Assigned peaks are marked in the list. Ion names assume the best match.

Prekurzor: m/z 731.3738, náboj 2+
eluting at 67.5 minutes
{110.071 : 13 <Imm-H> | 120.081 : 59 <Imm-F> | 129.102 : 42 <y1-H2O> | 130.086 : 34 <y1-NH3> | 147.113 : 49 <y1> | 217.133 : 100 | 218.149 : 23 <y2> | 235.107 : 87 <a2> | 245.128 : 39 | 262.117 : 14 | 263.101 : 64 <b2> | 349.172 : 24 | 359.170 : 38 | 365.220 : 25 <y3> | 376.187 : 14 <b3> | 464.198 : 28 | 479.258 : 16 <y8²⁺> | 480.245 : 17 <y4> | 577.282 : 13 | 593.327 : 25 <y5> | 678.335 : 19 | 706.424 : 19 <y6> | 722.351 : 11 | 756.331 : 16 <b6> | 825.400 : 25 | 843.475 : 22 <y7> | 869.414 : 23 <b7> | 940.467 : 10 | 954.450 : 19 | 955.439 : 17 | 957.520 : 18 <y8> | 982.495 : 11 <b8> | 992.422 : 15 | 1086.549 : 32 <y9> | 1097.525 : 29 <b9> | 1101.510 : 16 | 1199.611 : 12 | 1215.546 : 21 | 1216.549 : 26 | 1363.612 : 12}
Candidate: DFIENHLLDFAK
Chance of being right: 99%
Lower-ranked matches: none close
Precursor mass error: +2.1 ppm | Matched intensity: 58% | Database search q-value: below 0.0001 | Neutral mass: 1460.733 Da | Order not shown by the fragments: D1-F2

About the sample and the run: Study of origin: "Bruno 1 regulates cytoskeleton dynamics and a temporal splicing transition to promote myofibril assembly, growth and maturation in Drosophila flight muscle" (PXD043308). Source species: Drosophila melanogaster. Protease used: trypsin. MS2 spectra: HCD, acquired on Q Exactive HF.